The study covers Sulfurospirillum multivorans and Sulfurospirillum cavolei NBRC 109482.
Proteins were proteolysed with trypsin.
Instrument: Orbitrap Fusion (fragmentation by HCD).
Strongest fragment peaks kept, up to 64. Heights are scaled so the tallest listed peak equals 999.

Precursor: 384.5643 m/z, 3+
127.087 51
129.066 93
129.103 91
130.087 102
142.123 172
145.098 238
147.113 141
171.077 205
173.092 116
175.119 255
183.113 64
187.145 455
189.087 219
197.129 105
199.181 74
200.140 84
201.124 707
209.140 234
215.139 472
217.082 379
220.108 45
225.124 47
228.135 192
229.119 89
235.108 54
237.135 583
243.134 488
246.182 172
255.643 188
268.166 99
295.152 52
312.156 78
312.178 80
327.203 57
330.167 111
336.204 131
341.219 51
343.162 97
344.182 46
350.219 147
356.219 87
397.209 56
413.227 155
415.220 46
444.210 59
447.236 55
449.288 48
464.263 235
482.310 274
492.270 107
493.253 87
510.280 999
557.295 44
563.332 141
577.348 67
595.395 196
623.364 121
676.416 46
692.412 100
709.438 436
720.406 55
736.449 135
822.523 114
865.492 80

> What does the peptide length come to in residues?
Number of residues: 10.

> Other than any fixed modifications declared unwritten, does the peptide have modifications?
Modifications to report: none.

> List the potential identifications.
ITDINLVHVK (firm)

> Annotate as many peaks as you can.
129.103 -> y1-H2O, 130.087 -> y1-NH3, 147.113 -> y1, 187.145 -> a2, 197.129 -> b2-H2O, 215.139 -> b2, 246.182 -> y2, 312.156 -> b3-H2O, 327.203 -> NLV internal, 330.167 -> b3, 336.204 -> VHV internal, 341.219 -> INL internal, 343.162 -> DIN internal, 350.219 -> LVH internal, 444.210 -> TDIN internal, 449.288 -> LVHV internal, 464.263 -> NLVH internal, 482.310 -> y4, 557.295 -> b5, 595.395 -> y5, 692.412 -> y6-NH3, 709.438 -> y6, 822.523 -> y7

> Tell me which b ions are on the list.
b2, b3 and b5.

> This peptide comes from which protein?
Carbonic anhydrase (cynT, A0AA86AN79, Sulfurospirillum multivorans), residues 117 to 126.

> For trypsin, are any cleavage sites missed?
Missed sites: 0.